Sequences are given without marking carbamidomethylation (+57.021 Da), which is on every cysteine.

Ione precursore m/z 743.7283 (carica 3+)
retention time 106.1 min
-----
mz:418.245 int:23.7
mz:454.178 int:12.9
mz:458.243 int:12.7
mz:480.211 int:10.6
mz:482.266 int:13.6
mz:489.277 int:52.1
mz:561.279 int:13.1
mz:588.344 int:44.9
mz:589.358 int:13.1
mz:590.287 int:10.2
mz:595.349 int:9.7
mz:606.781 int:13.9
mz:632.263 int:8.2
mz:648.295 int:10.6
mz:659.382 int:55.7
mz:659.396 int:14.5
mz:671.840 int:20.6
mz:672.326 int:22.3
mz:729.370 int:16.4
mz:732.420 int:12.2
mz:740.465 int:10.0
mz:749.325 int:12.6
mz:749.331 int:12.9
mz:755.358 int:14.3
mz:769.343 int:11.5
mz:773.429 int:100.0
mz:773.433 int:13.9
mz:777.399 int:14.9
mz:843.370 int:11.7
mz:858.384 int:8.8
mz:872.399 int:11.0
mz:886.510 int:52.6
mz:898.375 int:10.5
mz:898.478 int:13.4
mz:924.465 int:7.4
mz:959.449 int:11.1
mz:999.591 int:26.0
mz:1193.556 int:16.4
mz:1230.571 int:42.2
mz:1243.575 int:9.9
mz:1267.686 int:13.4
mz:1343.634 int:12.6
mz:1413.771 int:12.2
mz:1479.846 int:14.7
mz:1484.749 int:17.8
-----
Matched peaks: y(8) 773.429, y(7) 659.382, y(9) 886.510, y(5) 489.277, y(6) 588.344, b(12) 1230.571, y(10) 999.591, y(4) 418.245, b(7) 749.325, b(13) 1343.634, y(15)-NH3²⁺ 732.420, b(9) 959.449
Possible sequences:
  ITCTN[Deamidated]GTPIDGVLINAVASVGR (confidence 0.80)
  other (confidence 0.20)
Measured neutral mass: 2228.163 Da

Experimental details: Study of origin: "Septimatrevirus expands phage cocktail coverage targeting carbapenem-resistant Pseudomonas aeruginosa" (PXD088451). Cleavage enzyme: trypsin. What were the spectra measured on? timsTOF HT.